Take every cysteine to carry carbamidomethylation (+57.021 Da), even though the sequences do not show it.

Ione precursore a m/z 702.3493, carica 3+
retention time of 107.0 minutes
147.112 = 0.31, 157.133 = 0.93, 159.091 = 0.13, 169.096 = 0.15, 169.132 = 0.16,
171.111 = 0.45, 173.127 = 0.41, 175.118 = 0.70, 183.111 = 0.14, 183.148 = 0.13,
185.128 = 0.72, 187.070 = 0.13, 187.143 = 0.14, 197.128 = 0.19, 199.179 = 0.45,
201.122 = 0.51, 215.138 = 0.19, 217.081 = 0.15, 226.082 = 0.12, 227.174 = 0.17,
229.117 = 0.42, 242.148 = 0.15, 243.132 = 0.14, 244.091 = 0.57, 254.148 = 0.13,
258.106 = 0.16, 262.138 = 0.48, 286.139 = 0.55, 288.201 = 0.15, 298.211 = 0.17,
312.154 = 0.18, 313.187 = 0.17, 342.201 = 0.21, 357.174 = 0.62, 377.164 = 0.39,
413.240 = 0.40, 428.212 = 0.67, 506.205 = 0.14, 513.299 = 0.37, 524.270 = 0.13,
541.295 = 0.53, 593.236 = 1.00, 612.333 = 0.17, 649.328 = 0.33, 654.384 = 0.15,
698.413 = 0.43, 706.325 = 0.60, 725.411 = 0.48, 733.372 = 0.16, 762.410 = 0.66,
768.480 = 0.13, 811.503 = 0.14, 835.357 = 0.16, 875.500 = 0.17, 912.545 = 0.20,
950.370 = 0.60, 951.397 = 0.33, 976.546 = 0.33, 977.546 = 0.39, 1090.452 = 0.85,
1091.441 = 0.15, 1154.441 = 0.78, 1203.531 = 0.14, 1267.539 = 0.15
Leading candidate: ALQDIIAILGM(ox)DELSEDDK
Conf.: almost certain, 99%
Modified residues: oxidation on M11; Calculated mass: 2104.0246 Da; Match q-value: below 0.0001; Protein's organism: Phaeocystis antarctica
Peak identities:
147.112 = 0.31 (y1), 157.133 = 0.93 (a2), 159.091 = 0.13 (none), 169.096 = 0.15 (none), 169.132 = 0.16 (none),
171.111 = 0.45 (none), 173.127 = 0.41 (none), 175.118 = 0.70 (none), 183.111 = 0.14 (none), 183.148 = 0.13 (none),
185.128 = 0.72 (b2), 187.070 = 0.13 (none), 187.143 = 0.14 (none), 197.128 = 0.19 (none), 199.179 = 0.45 (none),
201.122 = 0.51 (none), 215.138 = 0.19 (none), 217.081 = 0.15 (none), 226.082 = 0.12 (none), 227.174 = 0.17 (none),
229.117 = 0.42 (none), 242.148 = 0.15 (none), 243.132 = 0.14 (none), 244.091 = 0.57 (none), 254.148 = 0.13 (none),
258.106 = 0.16 (none), 262.138 = 0.48 (y2), 286.139 = 0.55 (none), 288.201 = 0.15 (none), 298.211 = 0.17 (int(IIA)),
312.154 = 0.18 (none), 313.187 = 0.17 (b3), 342.201 = 0.21 (int(DII)), 357.174 = 0.62 (int(LQD)), 377.164 = 0.39 (y3),
413.240 = 0.40 (int(DIIA)), 428.212 = 0.67 (b4), 506.205 = 0.14 (y4), 513.299 = 0.37 (a5), 524.270 = 0.13 (b5-NH3),
541.295 = 0.53 (b5), 593.236 = 1.00 (y5), 612.333 = 0.17 (none), 649.328 = 0.33 (none), 654.384 = 0.15 (b6),
698.413 = 0.43 (none), 706.325 = 0.60 (y6), 725.411 = 0.48 (b7), 733.372 = 0.16 (none), 762.410 = 0.66 (none),
768.480 = 0.13 (none), 811.503 = 0.14 (none), 835.357 = 0.16 (y7), 875.500 = 0.17 (none), 912.545 = 0.20 (none),
950.370 = 0.60 (none), 951.397 = 0.33 (none), 976.546 = 0.33 (none), 977.546 = 0.39 (none), 1090.452 = 0.85 (y10-CH4SO),
1091.441 = 0.15 (none), 1154.441 = 0.78 (y10), 1203.531 = 0.14 (y11-CH4SO), 1267.539 = 0.15 (y11)

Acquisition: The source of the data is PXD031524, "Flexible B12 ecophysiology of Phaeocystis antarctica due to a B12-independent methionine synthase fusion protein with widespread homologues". The origin of the sample is Phaeocystis antarctica. The sample was digested using trypsin. The peptides were measured on Q Exactive.